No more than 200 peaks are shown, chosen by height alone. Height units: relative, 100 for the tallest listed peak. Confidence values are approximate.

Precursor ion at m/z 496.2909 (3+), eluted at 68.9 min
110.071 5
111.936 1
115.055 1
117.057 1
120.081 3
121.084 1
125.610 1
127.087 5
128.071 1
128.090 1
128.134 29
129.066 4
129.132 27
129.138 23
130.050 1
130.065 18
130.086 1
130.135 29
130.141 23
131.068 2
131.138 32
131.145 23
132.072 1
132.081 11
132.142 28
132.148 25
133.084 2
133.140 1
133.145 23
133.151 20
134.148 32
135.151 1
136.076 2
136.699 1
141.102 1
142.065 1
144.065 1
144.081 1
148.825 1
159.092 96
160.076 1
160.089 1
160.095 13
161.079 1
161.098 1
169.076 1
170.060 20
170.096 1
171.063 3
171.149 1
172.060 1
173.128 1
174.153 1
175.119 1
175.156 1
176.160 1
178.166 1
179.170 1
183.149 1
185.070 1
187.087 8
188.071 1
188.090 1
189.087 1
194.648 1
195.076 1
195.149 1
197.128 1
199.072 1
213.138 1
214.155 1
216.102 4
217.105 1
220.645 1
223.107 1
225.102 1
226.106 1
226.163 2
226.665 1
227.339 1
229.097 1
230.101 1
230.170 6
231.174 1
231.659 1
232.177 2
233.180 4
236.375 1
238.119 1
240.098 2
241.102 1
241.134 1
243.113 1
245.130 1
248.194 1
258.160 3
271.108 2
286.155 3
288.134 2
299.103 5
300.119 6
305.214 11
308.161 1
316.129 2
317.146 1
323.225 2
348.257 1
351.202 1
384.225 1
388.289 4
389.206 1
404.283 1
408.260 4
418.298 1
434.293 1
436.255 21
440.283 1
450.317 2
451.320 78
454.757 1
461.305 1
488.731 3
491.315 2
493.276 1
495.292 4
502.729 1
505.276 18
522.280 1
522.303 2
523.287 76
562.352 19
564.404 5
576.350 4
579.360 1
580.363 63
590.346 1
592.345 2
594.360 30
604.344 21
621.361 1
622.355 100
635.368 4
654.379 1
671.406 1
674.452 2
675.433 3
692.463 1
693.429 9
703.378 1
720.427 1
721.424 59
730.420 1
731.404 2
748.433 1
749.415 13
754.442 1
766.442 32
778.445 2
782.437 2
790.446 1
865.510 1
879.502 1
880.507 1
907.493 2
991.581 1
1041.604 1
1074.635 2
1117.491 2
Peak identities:
tag reporter: 128.134
tag reporter: 129.132
tag reporter: 129.138
tag reporter: 130.135
tag reporter: 130.141
tag reporter: 131.138
tag reporter: 131.145
tag reporter: 132.142
tag reporter: 132.148
tag reporter: 133.140
tag reporter: 133.145
tag reporter: 133.151
tag reporter: 134.148
tag reporter: 135.151
Imm-W: 159.092
Imm-W M+1: 160.095
Imm-W M+2: 161.098
y1(2+): 226.163
y1(2+) M+1: 226.665
int VW-CO: 258.160
int VW: 286.155
int WE-CO: 288.134
intact tag: 305.214
int WE: 316.129
a1: 408.260
y1-NH3: 434.293
b1: 436.255
y1: 451.320
b2-H2O: 505.276
b2: 523.287
y2-H2O: 562.352
y2: 580.363
a3: 594.360
b3-H2O: 604.344
b3: 622.355
a4: 693.429
b4: 721.424
y3-H2O: 748.433
y3-NH3: 749.415
y3: 766.442
y4: 865.510
Likeliest peptide: (tmtpro)-MSVVWEK(tmtpro)
Estimated confidence: 0.99
Also possible: n/a
PTMs: a TMTpro tag on the N-terminus and a TMTpro tag on K7
Theoretical neutral mass: 1485.8511 Da
Precursor mass error: -0.1 ppm
Intensity explained: 82%
Bonds covered: 6 of 6
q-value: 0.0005
From protein: Dihydropyrimidinase-related protein 4 (Dpysl4, Q62951)
Organism: Rattus norvegicus
Order not fixed by the main ion series: none

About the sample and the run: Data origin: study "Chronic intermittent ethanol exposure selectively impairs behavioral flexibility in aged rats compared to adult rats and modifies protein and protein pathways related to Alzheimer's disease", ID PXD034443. The sample analysed here came from Rattus norvegicus. Conditions of this sample: material: hippocampus; time: aged (70 weeks old at start); tmt mix: ethanol gavage and water gavage rats; fraction: 14. Proteolytic enzyme: trypsin. Instrument used: Q Exactive HF.